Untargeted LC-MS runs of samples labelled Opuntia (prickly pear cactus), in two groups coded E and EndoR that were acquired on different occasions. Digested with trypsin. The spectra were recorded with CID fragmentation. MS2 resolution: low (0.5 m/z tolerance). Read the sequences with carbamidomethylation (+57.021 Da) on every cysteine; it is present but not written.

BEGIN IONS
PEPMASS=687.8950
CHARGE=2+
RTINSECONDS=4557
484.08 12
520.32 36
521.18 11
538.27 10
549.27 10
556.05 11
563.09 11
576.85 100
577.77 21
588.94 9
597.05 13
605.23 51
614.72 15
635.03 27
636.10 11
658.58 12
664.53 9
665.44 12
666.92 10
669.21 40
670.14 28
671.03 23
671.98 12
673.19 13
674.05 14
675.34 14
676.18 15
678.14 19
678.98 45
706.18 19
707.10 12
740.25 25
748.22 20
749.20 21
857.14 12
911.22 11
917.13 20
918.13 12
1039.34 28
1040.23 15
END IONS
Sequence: KGSIGIIAPMAIGF - high
Elemental formula: C64H107N15O16S | Calculated monoisotopic mass: 1373.7741 Da | Intensity explained: 50% | Bonds covered: 6 of 13 | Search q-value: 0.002 | Peptide ends: one end was not made by the enzyme | Order not fixed by the main ion series: K1-I6, P9-A11
Peak labels: 520.32: b11^2+, 556.05: b6, 576.85: b12^2+, 605.23: b13^2+, 635.03: y6, 636.10: y6 isotope, 669.21: b7, 678.98: p-H2O^2+, 706.18: y7, 740.25: b8, 1039.34: b11, 1040.23: b11 isotope